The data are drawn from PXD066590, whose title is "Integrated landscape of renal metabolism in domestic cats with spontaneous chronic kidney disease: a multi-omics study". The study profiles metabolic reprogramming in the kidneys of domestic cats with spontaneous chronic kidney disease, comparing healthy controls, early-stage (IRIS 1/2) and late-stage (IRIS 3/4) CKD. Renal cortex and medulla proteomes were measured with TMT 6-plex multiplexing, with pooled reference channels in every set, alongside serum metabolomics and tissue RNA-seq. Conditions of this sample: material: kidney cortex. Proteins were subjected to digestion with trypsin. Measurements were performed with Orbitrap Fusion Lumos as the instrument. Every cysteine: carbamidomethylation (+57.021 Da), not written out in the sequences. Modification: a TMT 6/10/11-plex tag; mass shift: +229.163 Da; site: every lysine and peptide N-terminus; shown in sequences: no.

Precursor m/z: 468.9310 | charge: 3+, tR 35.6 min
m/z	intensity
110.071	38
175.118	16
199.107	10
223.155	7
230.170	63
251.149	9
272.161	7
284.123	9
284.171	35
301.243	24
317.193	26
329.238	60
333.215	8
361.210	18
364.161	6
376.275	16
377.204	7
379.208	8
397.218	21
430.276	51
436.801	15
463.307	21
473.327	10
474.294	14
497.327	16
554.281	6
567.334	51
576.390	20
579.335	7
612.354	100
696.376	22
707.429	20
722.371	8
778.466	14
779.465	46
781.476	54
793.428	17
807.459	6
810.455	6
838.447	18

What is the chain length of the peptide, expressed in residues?
Peptide length = 11 residues.

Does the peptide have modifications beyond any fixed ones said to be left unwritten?
No, there is none to report.

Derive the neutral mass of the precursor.
Using (m/z − 1.00728) × 3, the mass is 1403.771 Da.

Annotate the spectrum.
175.118 y1 +R | 317.193 y3 +AA | 430.276 y4 +L | 567.334 y5 +H | 284.171 y5^2+ | 696.376 y6 +E | 793.428 y7 +P | 397.218 y7^2+ | 329.238 b1 +V | 497.327 b3 +PA | 612.354 b4 +D | 838.447 b6 +PE | 301.243 a1 | 810.455 a6 | 223.155 int HL-28 | 251.149 int HL | 284.123 int PAD | 364.161 int PEH | 110.071 H immonium | 230.170 cleaved tag

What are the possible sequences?
VPADPEHLAAR, 99%

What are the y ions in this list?
y1, y3, y4, y5, y6 and y7.

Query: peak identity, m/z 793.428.
For m/z 793.428, the assignment is y7: the last 7 residues (PEHLAAR), charge 1+.

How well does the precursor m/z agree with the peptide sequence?
Calculated m/z 468.9314 implies an error of -0.9 ppm.

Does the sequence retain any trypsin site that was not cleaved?
The peptide contains none.